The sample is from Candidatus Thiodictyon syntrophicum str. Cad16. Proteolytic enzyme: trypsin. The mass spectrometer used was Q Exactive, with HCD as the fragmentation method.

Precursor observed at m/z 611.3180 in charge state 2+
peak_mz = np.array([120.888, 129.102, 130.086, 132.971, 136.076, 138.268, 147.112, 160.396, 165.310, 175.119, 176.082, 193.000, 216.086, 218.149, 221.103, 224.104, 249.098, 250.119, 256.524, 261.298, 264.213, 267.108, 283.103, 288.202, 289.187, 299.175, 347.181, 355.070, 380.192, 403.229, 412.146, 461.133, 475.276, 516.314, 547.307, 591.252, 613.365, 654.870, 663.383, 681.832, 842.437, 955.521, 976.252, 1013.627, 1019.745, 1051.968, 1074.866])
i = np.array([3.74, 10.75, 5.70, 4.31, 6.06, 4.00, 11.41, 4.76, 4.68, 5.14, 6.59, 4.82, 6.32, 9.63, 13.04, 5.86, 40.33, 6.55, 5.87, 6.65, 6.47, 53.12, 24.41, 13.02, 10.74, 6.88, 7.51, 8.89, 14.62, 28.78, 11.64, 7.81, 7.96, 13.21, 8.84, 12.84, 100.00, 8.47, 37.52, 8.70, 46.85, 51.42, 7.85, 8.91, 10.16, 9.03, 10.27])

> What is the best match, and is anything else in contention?
1. EHLNDPVEIR 0.99

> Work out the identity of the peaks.
175.119 is y1; 288.202 is y2; 516.314 is y4; 613.365 is y5; 842.437 is y7; 955.521 is y8; 267.108 is b2; 380.192 is b3; 249.098 is b2-H2O; 591.252 is b5-H2O

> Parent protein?
ATP-dependent RNA helicase DeaD (deaD, A0A2K8UFI2), residues 309 to 318.